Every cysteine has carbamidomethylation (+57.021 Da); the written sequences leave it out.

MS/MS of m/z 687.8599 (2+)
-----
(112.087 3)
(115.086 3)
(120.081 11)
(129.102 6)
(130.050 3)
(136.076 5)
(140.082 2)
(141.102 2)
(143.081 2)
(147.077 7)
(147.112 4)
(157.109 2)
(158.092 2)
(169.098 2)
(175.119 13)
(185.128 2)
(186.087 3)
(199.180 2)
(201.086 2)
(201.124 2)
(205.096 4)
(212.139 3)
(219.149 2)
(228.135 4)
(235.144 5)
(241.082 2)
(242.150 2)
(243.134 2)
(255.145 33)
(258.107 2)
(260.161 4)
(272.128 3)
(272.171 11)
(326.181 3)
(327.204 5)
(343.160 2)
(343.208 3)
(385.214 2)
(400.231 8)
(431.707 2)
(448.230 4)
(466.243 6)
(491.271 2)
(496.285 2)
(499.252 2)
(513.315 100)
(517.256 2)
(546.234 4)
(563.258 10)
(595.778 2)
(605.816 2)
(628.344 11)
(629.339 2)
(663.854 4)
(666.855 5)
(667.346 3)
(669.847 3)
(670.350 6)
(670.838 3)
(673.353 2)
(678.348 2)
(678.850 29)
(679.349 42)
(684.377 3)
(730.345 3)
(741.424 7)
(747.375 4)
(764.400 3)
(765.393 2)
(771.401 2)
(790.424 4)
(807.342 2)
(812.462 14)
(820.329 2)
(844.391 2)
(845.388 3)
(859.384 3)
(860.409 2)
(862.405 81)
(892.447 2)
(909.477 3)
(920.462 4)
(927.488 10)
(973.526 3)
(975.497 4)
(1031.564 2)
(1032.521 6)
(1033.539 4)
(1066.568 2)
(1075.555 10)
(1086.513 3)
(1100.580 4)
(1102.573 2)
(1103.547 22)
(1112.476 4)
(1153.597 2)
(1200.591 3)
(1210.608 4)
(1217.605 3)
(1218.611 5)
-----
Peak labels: 112.087 -> immonium R-NH3; 120.081 -> immonium F; 141.102 -> internal AP-CO; 157.109 -> y1-H2O; 158.092 -> y1-NH3; 169.098 -> internal AP; 175.119 -> y1; 185.128 -> internal AL; 205.096 -> b2; 242.150 -> internal LGA; 255.145 -> y2-NH3; 272.171 -> y2; 326.181 -> y3-NH3; 343.208 -> y3; 400.231 -> y4; 431.707 -> b8++; 448.230 -> b4; 496.285 -> y5-NH3; 513.315 -> y5; 546.234 -> b5-NH3; 563.258 -> b5; 605.816 -> y12-NH3++; 628.344 -> y6; 678.850 -> precursor-H2O++; 679.349 -> precursor-NH3++; 730.345 -> b7-NH3; 741.424 -> y7; 747.375 -> b7; 812.462 -> y8; 844.391 -> b8-H2O; 862.405 -> b8; 909.477 -> y9-H2O; 927.488 -> y9; 975.497 -> b9; 1066.568 -> y10-NH3; 1075.555 -> a11; 1086.513 -> b11-NH3; 1103.547 -> b11; 1153.597 -> y11-NH3; 1200.591 -> b12; 1210.608 -> y12-NH3
Best candidate: FGSRDALDLGAPR, probability 99%
Chemical formula: C59H95N19O19
Calculated monoisotopic mass: 1373.7052 Da
Error: +0.1 ppm
Intensity explained: 72%
Cleavages seen: 10 of 12

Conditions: Sample details: run type: standard. Fragmentation by HCD. These are synthetic peptides, not a digest.